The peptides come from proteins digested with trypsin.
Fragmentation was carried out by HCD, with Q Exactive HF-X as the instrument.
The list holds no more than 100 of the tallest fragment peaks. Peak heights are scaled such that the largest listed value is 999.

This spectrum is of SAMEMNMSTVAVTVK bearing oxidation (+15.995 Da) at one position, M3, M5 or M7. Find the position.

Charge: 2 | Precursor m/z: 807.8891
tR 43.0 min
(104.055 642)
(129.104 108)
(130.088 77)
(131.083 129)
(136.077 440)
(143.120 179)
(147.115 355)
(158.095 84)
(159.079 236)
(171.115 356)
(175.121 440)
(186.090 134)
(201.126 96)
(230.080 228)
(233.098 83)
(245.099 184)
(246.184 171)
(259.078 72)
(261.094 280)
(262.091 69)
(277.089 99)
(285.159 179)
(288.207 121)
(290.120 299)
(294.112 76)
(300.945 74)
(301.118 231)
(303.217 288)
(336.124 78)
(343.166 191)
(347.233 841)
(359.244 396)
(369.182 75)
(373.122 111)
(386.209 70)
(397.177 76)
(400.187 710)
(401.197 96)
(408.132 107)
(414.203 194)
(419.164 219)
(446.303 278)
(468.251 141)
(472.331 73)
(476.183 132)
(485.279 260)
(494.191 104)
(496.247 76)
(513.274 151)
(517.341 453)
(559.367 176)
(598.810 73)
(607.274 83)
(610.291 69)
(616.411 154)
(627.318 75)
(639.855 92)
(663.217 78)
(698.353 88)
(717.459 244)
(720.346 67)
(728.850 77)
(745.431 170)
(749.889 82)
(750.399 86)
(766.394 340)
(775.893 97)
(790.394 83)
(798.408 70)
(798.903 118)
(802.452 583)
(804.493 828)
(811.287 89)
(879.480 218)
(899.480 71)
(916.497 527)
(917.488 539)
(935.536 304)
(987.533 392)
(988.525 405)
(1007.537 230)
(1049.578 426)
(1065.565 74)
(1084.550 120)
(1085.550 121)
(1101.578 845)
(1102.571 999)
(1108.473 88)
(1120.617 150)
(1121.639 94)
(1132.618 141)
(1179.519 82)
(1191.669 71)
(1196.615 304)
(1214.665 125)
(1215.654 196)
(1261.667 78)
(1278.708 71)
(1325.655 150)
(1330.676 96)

SAMEM[+15.9949]NMSTVAVTVK, with M5 as the site. What is seen for b3 at 290.120, b4 at 419.164 and y11 at 1196.615 fits M5 and does not fit M3. M5 fits y9 at 935.536 and y10 at 1049.578; the alternative, M7, fails to.

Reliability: 99%
Peaks accounted for: {"Imm-M": 104.055, "y1-H2O": 129.104, "y1-NH3": 130.088, "a2": 131.083, "y1": 147.115, "b2": 159.079, "y2": 246.184, "b3": 290.120, "y3": 347.233, "int(MEM[+15.9949])": 408.132, "b4": 419.164, "y4": 446.303, "y5": 517.341, "y11^2": 598.810, "y6": 616.411, "b6-NH3": 663.217, "y7": 717.459, "y13-NH3^2": 720.346, "y13^2": 728.850, "parent-CH4SO^2": 775.893, "y8": 804.493, "b7": 811.287, "y9": 935.536, "y10": 1049.578, "y11-CH4SO": 1132.618, "y11": 1196.615, "y12-CH4SO": 1261.667, "y12": 1325.655}